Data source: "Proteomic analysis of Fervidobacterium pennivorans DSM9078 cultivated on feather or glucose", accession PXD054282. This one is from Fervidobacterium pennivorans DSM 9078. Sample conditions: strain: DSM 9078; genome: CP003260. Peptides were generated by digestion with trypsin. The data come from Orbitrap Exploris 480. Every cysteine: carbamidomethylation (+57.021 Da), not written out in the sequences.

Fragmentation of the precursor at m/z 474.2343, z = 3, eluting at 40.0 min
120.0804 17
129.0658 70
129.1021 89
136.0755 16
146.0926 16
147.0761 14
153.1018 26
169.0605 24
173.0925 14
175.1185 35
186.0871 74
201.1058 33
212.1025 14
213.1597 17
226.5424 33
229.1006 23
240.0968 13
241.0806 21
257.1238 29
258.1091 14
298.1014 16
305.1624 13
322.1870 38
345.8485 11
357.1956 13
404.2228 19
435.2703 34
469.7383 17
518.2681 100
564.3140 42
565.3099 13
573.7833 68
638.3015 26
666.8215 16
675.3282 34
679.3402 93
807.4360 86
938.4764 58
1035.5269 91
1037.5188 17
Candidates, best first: {"AGQEPMKDEIFR": 0.99}
Formula: C61H97N17O20S | Monoisotopic mass: 1419.6816 Da | Precursor error: -0.4 ppm | Backbone bonds with an ion: 11 of 11 | Protein match: Serine-pyruvate aminotransferase/archaeal aspartate aminotransferase (Ferpe_0342, H9UAE0)
Peak labels:
120.0804 17 Imm-F
129.0658 70 b2
129.1021 89 unknown
136.0755 16 unknown
146.0926 16 unknown
147.0761 14 unknown
153.1018 26 unknown
169.0605 24 unknown
173.0925 14 unknown
175.1185 35 y1
186.0871 74 internal GQ
201.1058 33 internal PM-CO
212.1025 14 unknown
213.1597 17 unknown
226.5424 33 unknown
229.1006 23 internal PM
240.0968 13 b3-NH3
241.0806 21 unknown
257.1238 29 b3
258.1091 14 internal QE
298.1014 16 unknown
305.1624 13 y2-NH3
322.1870 38 y2
345.8485 11 unknown
357.1956 13 internal PMK
404.2228 19 y6 2+
435.2703 34 y3
469.7383 17 y7 2+
518.2681 100 y8 2+
564.3140 42 y4
565.3099 13 unknown
573.7833 68 y9-H2O 2+
638.3015 26 y10-NH3 2+
666.8215 16 y11-NH3 2+
675.3282 34 y11 2+
679.3402 93 y5
807.4360 86 y6
938.4764 58 y7
1035.5269 91 y8
1037.5188 17 unknown